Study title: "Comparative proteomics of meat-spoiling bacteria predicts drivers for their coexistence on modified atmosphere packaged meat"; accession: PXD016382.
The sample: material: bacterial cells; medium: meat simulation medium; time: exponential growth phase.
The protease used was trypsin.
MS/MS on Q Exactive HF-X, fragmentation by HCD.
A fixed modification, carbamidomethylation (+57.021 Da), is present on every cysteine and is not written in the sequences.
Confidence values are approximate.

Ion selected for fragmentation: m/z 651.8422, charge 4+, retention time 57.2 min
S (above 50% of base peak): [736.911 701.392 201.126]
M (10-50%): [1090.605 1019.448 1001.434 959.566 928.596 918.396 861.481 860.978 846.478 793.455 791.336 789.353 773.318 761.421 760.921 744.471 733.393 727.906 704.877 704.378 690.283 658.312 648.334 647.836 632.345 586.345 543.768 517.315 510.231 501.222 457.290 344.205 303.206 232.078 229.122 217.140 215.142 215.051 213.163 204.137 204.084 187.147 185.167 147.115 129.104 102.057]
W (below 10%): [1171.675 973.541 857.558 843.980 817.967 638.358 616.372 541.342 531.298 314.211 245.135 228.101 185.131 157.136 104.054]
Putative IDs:
* DIAKDDMETLATENEAIKEALVGK (0.99)
Chemical formula: C110H186N28O42S | Bond coverage: 15 of 23 | Precursor neutral mass: 2603.340 Da
Fragment annotation:
mz,ion
736.91,y14++
201.13,a2
701.39,y13++
204.14,y2
213.16,int(LV)
1001.43,b9-H2O
229.12,b2
129.10,y1-H2O
1019.45,b9
185.17,int(LV-CO)
727.91,y14-H2O++
187.15,int(TL-CO)
793.46,y15++
918.40,b8
744.47,y7
303.21,y3
586.35,y11++
789.35,b7
102.06,imm. E
658.31,b6
147.12,y1
501.22,b9-H2O++
928.60,y9
215.14,int(TL)
510.23,b9++
843.98,y16++
104.05,imm. M
857.56,y8
185.13,int(IA)
157.14,int(IA-CO)
616.37,y6
1171.68,y11